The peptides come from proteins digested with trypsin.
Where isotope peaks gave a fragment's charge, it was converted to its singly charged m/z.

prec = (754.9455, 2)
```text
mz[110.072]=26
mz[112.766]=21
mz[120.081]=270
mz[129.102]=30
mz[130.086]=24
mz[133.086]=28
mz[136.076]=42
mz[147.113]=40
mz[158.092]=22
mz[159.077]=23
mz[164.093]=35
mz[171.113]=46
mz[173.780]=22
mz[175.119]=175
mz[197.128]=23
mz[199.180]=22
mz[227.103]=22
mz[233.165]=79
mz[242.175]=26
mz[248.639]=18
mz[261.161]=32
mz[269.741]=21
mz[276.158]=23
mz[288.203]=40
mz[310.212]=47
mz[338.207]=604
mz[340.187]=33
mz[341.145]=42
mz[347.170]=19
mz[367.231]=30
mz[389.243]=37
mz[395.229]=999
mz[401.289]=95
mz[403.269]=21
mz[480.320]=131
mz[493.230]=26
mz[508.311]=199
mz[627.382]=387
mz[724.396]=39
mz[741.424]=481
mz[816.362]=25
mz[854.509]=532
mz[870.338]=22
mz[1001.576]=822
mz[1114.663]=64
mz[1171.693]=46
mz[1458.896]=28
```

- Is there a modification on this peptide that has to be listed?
  Yes. Modification list: cyclisation to pyroglutamate on the N-terminus.

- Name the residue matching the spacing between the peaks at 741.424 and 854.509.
  The interval measures 113.085 and matches leucine or isoleucine (L/I), residue mass 113.084.

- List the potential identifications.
  [-17.0265]-QLLGLFINPEIIR (99%)

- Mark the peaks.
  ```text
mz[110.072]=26 unassigned
mz[112.766]=21 unassigned
mz[120.081]=270 imm F
mz[129.102]=30 unassigned
mz[130.086]=24 unassigned
mz[133.086]=28 unassigned
mz[136.076]=42 unassigned
mz[147.113]=40 unassigned
mz[158.092]=22 y1-NH3
mz[159.077]=23 unassigned
mz[164.093]=35 unassigned
mz[171.113]=46 internal LG
mz[173.780]=22 unassigned
mz[175.119]=175 y1
mz[197.128]=23 a2
mz[199.180]=22 unassigned
mz[227.103]=22 internal PE
mz[233.165]=79 internal LF-CO
mz[242.175]=26 unassigned
mz[248.639]=18 unassigned
mz[261.161]=32 internal LF
mz[269.741]=21 unassigned
mz[276.158]=23 unassigned
mz[288.203]=40 y2
mz[310.212]=47 a3
mz[338.207]=604 b3
mz[340.187]=33 internal PEI
mz[341.145]=42 internal NPE
mz[347.170]=19 unassigned
mz[367.231]=30 a4
mz[389.243]=37 unassigned
mz[395.229]=999 b4
mz[401.289]=95 y3
mz[403.269]=21 unassigned
mz[480.320]=131 a5
mz[493.230]=26 unassigned
mz[508.311]=199 b5
mz[627.382]=387 y5
mz[724.396]=39 y6-NH3
mz[741.424]=481 y6
mz[816.362]=25 unassigned
mz[854.509]=532 y7
mz[870.338]=22 unassigned
mz[1001.576]=822 y8
mz[1114.663]=64 y9
mz[1171.693]=46 y10
mz[1458.896]=28 unassigned
```

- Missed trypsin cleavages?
  No missed cleavages.

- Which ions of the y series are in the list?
  y1, y2, y3, y5, y6, y7, y8, y9 and y10.

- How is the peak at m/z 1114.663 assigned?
  That peak, m/z 1114.663, is y9: the last 9 residues (LFINPEIIR), charge 1+.

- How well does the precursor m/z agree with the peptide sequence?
  The deviation from the calculated m/z of 754.9454 is +0.1 ppm.